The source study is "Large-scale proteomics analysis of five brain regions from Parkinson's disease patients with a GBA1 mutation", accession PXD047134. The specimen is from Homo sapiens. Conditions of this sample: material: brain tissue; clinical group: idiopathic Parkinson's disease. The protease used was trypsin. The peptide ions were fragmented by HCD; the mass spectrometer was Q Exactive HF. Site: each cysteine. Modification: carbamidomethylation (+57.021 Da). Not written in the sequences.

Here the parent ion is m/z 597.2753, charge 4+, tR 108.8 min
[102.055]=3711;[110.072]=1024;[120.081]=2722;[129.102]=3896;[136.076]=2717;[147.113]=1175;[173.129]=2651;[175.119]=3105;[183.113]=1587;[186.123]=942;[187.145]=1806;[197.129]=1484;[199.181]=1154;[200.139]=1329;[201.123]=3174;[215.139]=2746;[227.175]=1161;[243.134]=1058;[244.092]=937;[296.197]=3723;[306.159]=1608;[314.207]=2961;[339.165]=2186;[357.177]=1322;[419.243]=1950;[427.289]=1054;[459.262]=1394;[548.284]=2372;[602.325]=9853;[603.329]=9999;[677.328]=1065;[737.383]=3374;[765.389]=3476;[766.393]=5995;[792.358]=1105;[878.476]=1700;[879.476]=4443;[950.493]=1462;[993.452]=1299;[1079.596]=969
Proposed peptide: ENIKEHLLDDEEEDEEIMR (prob. 90%)
Chemical formula: C98H156N26O41S; Error: +3.3 ppm; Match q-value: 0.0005; Protein match: WD repeat-containing protein 7 (WDR7, Q9Y4E6); Protein positions: 752-770; Organism: Homo sapiens; Neutral mass: 2385.072 Da
Peaks accounted for: 175.119 = y(1), 306.159 = y(2), 419.243 = y(3), 548.284 = y(4), 677.328 = y(5), 339.165 = y(5)^2, 792.358 = y(6), 244.092 = b(2), 357.177 = b(3), 102.055 = a(1), 110.072 = immonium H
Apparently also in the isolation window: LSILYPATTGR, charge 2, m/z 596.34; its peaks: 201.123 = b(2), 314.207 = b(3), 427.289 = b(4), 602.325 = y(6), 765.389 = y(7), 878.476 = y(8)